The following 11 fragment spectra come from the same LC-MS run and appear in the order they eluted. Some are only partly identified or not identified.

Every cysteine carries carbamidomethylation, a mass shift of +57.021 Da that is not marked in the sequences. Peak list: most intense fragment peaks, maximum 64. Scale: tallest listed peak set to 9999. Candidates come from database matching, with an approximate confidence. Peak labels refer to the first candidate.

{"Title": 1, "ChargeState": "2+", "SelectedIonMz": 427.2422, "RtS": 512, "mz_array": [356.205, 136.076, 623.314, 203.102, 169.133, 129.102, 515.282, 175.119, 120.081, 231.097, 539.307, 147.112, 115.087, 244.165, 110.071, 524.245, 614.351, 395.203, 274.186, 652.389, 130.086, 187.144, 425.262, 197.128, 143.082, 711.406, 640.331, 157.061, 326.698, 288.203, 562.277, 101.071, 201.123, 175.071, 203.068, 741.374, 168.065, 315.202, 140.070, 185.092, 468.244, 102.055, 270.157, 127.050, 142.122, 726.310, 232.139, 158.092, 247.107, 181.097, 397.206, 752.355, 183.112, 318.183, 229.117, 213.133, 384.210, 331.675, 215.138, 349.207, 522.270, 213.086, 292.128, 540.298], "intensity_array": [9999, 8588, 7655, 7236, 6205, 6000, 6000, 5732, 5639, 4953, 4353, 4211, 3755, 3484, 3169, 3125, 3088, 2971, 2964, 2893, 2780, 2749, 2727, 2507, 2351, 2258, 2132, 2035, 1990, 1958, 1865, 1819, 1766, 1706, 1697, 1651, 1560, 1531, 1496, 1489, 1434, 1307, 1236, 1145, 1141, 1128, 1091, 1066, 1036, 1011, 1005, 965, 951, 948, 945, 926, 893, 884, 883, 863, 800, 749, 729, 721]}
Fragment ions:
147.112,y1+
244.165,y2+
315.202,y3+
515.282,y5+
614.351,y6+
711.406,y7+
356.205,y7++
143.082,b2+
129.102,y1-H2O+
130.086,y1-NH3+
115.087,a2+
397.206,internal-PVAE
468.244,internal-PVAEA
102.055,immonium E
Leading candidate: AAPVAEAPK - 99%
Backbone bonds with an ion: 6 of 8; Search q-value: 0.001

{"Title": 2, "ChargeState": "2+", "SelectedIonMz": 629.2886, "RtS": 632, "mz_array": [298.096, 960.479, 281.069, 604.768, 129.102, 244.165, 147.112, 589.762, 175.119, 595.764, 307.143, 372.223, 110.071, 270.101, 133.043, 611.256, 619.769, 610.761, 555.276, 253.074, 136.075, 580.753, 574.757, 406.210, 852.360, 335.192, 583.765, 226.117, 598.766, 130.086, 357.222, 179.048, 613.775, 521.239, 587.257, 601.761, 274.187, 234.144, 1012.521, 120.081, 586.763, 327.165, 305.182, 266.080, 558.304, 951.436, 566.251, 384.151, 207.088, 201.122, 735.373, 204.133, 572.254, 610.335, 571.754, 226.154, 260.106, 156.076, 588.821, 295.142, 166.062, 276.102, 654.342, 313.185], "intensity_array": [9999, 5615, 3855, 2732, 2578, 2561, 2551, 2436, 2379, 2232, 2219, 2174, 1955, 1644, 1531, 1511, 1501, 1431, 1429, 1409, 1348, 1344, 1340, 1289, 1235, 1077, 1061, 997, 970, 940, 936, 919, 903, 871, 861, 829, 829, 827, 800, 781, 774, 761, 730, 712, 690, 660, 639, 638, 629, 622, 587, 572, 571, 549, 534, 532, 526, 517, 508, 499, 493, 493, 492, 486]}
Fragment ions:
147.112,y1+
307.143,y2+
406.210,y3+
521.239,y4+
735.373,y6+
960.479,y8+
298.096,b2+
852.360,b7+
951.436,b8+
129.102,y1-H2O+
130.086,y1-NH3+
133.043,a1+
270.101,a2+
327.165,internal-PQT
555.276,internal-PQTID
654.342,internal-PQTIDV
110.071,immonium H
Leading candidate: CHPQTIDVCK - 99%
Backbone bonds with an ion: 6 of 9; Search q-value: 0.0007; Specificity: one end was not made by the enzyme

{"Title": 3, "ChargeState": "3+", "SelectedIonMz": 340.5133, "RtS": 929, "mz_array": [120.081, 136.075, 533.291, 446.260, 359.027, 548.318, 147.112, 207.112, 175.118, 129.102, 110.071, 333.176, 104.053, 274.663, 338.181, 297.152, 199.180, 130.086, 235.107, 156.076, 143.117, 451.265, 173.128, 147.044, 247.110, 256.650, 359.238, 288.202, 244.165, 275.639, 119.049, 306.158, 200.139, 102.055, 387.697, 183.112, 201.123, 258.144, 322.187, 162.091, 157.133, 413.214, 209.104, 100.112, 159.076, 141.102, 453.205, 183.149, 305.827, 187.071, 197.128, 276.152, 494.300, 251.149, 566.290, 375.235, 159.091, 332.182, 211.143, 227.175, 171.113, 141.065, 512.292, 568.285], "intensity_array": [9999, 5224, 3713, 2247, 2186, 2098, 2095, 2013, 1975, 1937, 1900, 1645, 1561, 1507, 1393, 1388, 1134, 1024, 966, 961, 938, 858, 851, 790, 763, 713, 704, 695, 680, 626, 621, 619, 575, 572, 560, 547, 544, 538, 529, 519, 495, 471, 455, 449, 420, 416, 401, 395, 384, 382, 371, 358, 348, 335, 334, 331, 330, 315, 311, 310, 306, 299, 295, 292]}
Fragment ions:
156.076,y1+
413.214,y4+
207.112,y4++
275.639,y5++
332.182,y6++
338.181,y3-H2O+
387.697,y7-H2O++
200.139,a2+
102.055,immonium E
110.071,immonium H
Leading candidate: NIELHGVTH - 30%; else DALLGHHEK - 15%

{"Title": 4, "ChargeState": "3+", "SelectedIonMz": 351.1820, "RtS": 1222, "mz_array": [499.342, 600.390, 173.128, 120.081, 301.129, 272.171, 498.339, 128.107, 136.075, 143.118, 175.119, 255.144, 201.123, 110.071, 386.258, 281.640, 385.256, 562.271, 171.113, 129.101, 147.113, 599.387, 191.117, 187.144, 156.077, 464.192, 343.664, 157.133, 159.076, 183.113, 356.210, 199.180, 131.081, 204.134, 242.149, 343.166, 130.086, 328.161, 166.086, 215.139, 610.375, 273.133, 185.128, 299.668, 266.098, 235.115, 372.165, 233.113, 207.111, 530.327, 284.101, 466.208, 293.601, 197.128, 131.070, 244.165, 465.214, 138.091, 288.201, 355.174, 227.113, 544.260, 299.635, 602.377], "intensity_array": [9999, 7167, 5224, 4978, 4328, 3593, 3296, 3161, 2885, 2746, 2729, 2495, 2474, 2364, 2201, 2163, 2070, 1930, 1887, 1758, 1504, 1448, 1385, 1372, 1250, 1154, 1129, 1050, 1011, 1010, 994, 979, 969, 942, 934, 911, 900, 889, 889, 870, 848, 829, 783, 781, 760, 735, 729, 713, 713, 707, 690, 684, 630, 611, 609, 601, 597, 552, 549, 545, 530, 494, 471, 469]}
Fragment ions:
156.077,y1+
227.113,y2+
328.161,y3+
465.214,y4+
233.113,y4++
562.271,y5+
281.640,y5++
355.174,y6++
159.076,b2+
544.260,y5-H2O+
131.081,a2+
244.165,a3+
110.071,immonium H
120.081,immonium F
Leading candidate: TGLAFPHTAH - 95%
Backbone bonds with an ion: 7 of 9; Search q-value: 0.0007; Specificity: one end was not made by the enzyme

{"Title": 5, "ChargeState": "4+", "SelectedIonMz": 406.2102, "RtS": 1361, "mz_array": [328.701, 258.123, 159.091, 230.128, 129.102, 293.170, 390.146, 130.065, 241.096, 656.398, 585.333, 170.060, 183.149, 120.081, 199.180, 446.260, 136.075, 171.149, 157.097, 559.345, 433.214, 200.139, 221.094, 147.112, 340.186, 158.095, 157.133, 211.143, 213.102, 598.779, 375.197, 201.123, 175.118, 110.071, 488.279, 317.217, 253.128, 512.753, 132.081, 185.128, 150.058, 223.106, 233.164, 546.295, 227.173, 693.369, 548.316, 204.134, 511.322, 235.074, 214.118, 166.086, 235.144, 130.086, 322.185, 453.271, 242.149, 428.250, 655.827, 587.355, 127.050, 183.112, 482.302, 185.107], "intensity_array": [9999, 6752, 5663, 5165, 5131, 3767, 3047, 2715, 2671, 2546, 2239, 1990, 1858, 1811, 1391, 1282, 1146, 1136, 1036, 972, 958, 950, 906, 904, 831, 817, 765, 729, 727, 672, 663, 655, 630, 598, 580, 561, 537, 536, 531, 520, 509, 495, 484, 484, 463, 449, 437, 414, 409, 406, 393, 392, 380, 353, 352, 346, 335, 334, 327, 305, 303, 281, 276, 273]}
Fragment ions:
175.118,y1+
433.214,y4+
546.295,y5+
693.369,y6+
512.753,y9++
598.779,y11++
158.095,y1-NH3+
171.149,a2+
110.071,immonium H
120.081,immonium F
Leading candidate: VVNLGDHGHFLSNGR - 80%

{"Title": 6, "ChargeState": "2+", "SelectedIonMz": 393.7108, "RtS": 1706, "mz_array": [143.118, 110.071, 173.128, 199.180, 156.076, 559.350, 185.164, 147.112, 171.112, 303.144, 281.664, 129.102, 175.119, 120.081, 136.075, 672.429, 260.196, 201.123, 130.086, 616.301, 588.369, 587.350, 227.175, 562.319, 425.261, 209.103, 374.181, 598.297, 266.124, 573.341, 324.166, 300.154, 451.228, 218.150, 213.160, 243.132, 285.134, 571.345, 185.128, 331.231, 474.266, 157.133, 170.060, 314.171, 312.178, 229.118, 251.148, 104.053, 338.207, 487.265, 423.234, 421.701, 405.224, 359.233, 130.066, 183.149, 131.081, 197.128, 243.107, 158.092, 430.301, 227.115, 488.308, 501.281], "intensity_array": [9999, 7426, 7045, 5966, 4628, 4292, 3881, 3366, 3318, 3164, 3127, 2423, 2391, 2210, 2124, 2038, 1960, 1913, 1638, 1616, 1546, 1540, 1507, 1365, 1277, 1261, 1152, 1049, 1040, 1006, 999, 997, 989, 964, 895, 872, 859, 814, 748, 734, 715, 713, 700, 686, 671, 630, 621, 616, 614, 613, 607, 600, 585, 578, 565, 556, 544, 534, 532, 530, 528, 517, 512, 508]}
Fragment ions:
303.144,y2+
374.181,y3+
487.265,y4+
616.301,y5+
171.112,b2+
300.154,b3+
285.134,y2-H2O+
598.297,y5-H2O+
143.118,a2+
314.171,internal-ELA
451.228,internal-ELAH
110.071,immonium H
120.081,immonium F
Leading candidate: AVELAHF - 35%

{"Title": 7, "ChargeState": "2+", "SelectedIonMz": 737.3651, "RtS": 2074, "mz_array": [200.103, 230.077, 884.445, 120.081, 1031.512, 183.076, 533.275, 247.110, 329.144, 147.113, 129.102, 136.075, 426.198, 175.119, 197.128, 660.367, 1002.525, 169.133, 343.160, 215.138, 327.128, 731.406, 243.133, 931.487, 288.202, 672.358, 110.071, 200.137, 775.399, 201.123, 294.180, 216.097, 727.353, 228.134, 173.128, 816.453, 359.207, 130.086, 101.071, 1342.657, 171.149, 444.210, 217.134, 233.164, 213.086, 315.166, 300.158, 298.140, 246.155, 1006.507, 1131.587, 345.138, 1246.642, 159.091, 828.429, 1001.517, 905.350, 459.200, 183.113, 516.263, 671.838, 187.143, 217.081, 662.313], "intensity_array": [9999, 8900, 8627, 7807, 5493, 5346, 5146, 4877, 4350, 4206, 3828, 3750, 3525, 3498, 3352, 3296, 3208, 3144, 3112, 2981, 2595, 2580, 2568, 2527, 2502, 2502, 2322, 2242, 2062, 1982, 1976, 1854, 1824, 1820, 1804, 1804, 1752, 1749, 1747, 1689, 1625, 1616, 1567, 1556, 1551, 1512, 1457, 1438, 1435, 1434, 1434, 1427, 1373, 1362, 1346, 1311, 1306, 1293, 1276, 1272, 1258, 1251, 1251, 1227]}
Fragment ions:
147.113,y1+
533.275,y5+
662.313,y6+
775.399,y7+
931.487,y9+
1002.525,y10+
230.077,b2+
343.160,b3+
129.102,y1-H2O+
130.086,y1-NH3+
1342.657,y13-NH3+
315.166,a3+
228.134,internal-AGV
298.140,internal-EPA
Leading candidate: NN(deam)LEAGVIEPAMSK - 65%; else N(deam)NLEAGVIEPAMSK - 30%

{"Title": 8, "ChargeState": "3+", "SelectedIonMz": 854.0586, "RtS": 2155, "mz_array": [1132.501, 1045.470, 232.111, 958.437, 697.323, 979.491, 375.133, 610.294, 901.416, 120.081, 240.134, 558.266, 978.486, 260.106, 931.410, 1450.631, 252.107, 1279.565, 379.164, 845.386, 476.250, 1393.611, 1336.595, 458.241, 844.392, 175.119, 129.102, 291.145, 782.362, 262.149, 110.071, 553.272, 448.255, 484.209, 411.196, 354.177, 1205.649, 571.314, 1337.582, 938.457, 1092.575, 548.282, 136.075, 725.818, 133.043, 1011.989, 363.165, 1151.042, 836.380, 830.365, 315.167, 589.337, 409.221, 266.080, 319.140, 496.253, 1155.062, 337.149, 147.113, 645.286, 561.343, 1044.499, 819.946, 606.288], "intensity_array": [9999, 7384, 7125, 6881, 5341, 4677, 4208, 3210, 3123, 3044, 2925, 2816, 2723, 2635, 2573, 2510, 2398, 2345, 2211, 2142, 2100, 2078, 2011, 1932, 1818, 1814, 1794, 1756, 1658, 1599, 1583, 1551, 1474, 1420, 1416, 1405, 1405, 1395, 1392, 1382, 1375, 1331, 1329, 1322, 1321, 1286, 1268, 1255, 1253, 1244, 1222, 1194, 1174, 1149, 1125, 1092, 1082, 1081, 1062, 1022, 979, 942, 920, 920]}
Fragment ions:
147.113,y1+
830.365,y8+
931.410,y9+
1044.499,y10+
938.457,y18++
1011.989,y19++
1151.042,y21++
260.106,b2+
375.133,b3+
129.102,y1-H2O+
553.272,y5-H2O+
133.043,a1+
232.111,a2+
363.165,internal-FTGG
110.071,immonium H
120.081,immonium F
136.075,immonium Y
Leading candidate: CVDYFTGGDKPYLITGSDDHTAK - 90%
Backbone bonds with an ion: 8 of 22; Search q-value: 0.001; Specificity: one end was not made by the enzyme

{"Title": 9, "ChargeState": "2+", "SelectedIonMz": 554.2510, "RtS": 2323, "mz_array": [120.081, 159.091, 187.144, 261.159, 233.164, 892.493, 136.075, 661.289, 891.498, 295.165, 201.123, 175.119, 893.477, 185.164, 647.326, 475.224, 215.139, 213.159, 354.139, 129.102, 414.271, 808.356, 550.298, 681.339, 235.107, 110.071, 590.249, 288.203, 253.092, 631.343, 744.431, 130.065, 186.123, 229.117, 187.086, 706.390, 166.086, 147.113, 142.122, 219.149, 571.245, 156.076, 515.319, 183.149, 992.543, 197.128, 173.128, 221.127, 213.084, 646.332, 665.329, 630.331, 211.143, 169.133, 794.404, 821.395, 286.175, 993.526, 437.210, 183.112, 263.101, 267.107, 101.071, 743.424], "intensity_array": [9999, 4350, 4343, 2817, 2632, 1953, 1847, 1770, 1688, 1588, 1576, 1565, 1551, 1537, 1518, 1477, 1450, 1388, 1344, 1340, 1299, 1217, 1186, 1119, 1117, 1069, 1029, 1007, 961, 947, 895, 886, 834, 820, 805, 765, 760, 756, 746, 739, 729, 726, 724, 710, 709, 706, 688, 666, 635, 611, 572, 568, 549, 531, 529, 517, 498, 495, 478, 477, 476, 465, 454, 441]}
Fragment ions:
166.086,y1+
267.107,b2+
437.210,b4+
550.298,b5+
681.339,b6+
263.101,y2-NH3+
110.071,immonium H
120.081,immonium F
Leading candidate: EHGLLMM(ox)NF - 55%

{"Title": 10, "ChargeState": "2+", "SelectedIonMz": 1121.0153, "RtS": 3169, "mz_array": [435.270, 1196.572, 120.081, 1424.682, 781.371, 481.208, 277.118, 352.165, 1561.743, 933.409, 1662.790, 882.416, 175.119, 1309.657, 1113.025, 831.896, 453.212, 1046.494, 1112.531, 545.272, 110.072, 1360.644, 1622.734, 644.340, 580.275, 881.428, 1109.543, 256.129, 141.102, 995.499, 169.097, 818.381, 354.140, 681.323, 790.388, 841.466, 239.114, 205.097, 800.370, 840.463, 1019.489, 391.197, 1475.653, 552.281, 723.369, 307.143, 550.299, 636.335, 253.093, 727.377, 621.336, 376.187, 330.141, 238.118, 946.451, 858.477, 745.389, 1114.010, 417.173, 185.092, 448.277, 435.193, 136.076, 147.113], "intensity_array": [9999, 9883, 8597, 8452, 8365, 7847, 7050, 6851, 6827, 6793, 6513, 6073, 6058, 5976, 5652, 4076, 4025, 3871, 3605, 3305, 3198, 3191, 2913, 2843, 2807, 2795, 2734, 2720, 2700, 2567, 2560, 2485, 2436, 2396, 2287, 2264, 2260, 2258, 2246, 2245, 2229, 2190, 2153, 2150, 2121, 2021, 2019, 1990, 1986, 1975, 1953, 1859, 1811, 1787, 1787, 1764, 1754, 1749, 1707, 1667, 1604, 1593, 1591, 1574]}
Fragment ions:
147.113,y1+
448.277,y4+
636.335,y6+
723.369,y7+
169.097,b2+
256.129,b3+
238.118,b3-H2O+
141.102,a2+
120.081,immonium F
136.076,immonium Y
Leading candidate: APSYSLFDTCFDLSGMTTVK with an M+1 precursor - 75%

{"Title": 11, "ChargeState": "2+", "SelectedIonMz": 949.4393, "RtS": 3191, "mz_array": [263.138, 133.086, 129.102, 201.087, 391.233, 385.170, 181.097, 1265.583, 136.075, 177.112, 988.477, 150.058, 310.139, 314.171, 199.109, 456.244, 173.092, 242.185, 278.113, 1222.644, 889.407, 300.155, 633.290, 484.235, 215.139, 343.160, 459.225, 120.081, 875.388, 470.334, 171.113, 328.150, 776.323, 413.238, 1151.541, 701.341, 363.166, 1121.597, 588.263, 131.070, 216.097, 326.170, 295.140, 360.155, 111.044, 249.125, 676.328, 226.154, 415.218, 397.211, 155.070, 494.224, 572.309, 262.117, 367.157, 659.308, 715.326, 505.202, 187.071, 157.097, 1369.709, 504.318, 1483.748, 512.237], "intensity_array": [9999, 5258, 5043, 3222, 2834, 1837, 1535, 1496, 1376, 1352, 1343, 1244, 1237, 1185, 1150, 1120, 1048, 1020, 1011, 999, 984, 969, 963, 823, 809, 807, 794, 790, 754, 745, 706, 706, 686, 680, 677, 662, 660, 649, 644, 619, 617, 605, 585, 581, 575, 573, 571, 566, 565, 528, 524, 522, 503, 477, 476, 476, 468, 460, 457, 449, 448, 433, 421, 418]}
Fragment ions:
150.058,y1+
249.125,y2+
633.290,y6+
326.170,b3+
572.309,b5+
701.341,b6+
889.407,b8+
988.477,b9+
1151.541,b10+
1265.583,b11+
120.081,immonium F
136.075,immonium Y
Leading candidate: IPDFVEGMVYNPTEGVM - 99%
Backbone bonds with an ion: 9 of 16; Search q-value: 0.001; Protein match: Delta(24)-sterol reductase (DIM, Q39085); Specificity: one end was not made by the enzyme

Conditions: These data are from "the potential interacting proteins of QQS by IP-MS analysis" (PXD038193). Taxon: Arabidopsis thaliana. Sample conditions: material: anthers; time: flower stage 12-15; genotype: QQS overexpression (35S:QQS-Flag); extract: anti-FLAG immunoprecipitation. Proteolysis: trypsin. Mass spectrometer: LTQ. Fragmentation method: HCD.